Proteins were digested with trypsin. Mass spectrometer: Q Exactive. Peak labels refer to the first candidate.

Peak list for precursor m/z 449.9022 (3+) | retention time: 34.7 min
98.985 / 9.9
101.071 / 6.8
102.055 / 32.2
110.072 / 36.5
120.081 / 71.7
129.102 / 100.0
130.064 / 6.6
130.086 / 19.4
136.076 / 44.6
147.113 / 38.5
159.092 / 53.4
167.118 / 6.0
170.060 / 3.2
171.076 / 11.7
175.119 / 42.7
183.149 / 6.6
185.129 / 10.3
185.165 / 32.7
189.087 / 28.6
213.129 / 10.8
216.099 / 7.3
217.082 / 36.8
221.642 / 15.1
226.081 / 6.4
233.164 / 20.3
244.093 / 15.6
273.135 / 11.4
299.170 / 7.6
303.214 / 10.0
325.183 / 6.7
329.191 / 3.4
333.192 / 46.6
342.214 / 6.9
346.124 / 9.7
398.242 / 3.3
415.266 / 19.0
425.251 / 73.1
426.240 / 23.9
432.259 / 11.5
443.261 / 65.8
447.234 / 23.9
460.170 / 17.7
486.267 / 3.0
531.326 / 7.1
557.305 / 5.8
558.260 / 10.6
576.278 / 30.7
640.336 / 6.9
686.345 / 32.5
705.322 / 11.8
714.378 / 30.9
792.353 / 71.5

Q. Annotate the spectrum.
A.
y1 +K: 147.113
y2 +W: 333.192
y3 +N: 447.234
y4 +E: 576.278
y5 +E: 705.322
y6 +S: 792.353
b3 +KVN: 342.214
b4 +T: 443.261
y1-H2O: 129.102
y1-NH3: 130.086
b4-H2O: 425.251
b4-NH3: 426.240
b4-H2O^2: 213.129
a4: 415.266
internal SE-CO: 189.087
internal NT: 216.099
internal SE: 217.082
internal EN-H2O: 226.081
internal EN: 244.093
internal SEE: 346.124
internal SEEN: 460.170
imm. E: 102.055
imm. W: 159.092

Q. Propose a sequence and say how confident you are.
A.
#1 KVNTISEENWK (near certain, 99%)

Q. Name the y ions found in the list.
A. y1, y2, y3, y4, y5 and y6.

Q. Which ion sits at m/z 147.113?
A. The peak at m/z 147.113 is the ion y1, which here means the last residue (K), charge 1+.

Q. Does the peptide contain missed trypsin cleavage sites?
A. Missed sites: 1, after K1.

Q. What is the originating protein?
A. Phospholipase D delta (PLDDELTA, Q9C5Y0), residues 801 to 811 (other genes whose proteins hold it: 1).